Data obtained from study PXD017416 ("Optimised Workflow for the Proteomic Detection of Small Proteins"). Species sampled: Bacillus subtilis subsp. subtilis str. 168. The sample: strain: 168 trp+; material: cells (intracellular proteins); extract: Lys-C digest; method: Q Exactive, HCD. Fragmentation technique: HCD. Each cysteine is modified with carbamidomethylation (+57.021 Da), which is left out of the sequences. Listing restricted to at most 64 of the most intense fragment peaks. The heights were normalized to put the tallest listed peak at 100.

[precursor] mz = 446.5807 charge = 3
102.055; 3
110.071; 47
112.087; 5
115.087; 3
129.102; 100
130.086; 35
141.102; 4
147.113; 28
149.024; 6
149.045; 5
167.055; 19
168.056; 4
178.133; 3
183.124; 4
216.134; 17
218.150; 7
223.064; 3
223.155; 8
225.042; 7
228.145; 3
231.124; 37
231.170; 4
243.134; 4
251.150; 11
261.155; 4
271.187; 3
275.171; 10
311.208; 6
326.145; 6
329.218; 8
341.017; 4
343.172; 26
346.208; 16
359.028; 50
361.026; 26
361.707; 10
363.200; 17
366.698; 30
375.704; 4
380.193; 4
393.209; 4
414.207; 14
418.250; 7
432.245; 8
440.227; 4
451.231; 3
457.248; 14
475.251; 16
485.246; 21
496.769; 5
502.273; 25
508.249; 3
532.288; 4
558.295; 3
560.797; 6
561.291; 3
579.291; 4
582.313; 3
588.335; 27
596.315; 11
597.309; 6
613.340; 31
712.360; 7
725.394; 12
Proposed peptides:
1) RADAAKHLEAGAK, probability 0.99
Modified residues: none
Theoretical neutral mass: 1336.7211 Da
Explained intensity: 65%
Cleavages seen: 11 of 12
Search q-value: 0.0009
Order taken from the database: R1-A2
Marked peaks:
* 147.113 = y1
* 218.150 = y2
* 275.171 = y3
* 346.208 = y4
* 475.251 = y5
* 588.335 = y6
* 725.394 = y7
* 363.200 = y7^2
* 228.145 = b2
* 343.172 = b3
* 414.207 = b4
* 485.246 = b5
* 613.340 = b6
* 375.704 = b7^2
* 432.245 = b8^2
* 496.769 = b9^2
* 532.288 = b10^2
* 560.797 = b11^2
* 596.315 = b12^2
* 129.102 = y1-18
* 130.086 = y1-17
* 582.313 = y12-18^2
* 326.145 = b3-17
* 366.698 = b7-18^2
* 457.248 = a5
* 223.155 = internal-HL-28
* 243.134 = internal-LE
* 251.150 = internal-HL
* 380.193 = internal-HLE
* 451.231 = internal-HLEA
* 102.055 = imm(E)
* 110.071 = imm(H)
* 112.087 = imm(R-17)